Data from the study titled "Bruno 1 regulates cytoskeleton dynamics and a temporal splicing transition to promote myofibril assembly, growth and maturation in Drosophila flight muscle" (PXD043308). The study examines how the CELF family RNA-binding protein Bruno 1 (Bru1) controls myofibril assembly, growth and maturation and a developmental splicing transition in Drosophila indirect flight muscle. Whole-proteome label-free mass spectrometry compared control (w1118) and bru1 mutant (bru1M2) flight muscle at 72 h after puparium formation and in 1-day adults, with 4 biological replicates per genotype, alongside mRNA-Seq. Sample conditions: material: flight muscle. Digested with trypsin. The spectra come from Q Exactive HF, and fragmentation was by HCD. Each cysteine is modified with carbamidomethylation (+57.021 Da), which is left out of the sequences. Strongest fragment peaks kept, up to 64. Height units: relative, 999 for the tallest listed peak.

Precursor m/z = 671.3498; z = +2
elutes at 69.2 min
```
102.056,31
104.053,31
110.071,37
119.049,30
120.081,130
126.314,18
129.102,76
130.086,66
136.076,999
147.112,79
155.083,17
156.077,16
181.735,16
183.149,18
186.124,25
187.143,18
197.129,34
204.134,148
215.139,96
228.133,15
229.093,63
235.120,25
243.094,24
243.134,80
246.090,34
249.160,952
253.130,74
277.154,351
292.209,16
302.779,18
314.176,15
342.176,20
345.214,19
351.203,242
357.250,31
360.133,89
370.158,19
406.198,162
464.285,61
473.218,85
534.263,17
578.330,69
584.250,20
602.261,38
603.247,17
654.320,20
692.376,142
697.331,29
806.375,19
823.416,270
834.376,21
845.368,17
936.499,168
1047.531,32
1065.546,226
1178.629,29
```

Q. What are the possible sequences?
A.
1) YLEIMNNIFGK | 99%

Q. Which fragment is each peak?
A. 136.076 -> immonium Y; 249.160 -> a2; 277.154 -> b2; 823.416 -> y7; 351.203 -> y3; 1065.546 -> y9; 936.499 -> y8; 406.198 -> b3; 204.134 -> y2; 692.376 -> y6; 120.081 -> immonium F; 215.139 -> internal LE-CO; 360.133 -> internal MNN; 473.218 -> internal IMNN; 243.134 -> internal LE; 147.112 -> y1; 129.102 -> y1-H2O; 578.330 -> y5; 130.086 -> y1-NH3; 229.093 -> internal NN; 464.285 -> y4; 246.090 -> internal MN; 1047.531 -> y9-H2O; 104.053 -> immonium M; 102.056 -> immonium E; 1178.629 -> y10; 186.124 -> y2-H2O; 342.176 -> internal NNI; 806.375 -> y7-NH3; 228.133 -> internal NI

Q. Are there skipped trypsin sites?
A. Count: 0.

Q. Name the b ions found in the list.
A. b2 and b3.

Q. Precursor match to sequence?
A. Computed m/z 671.3472, giving +3.9 ppm error.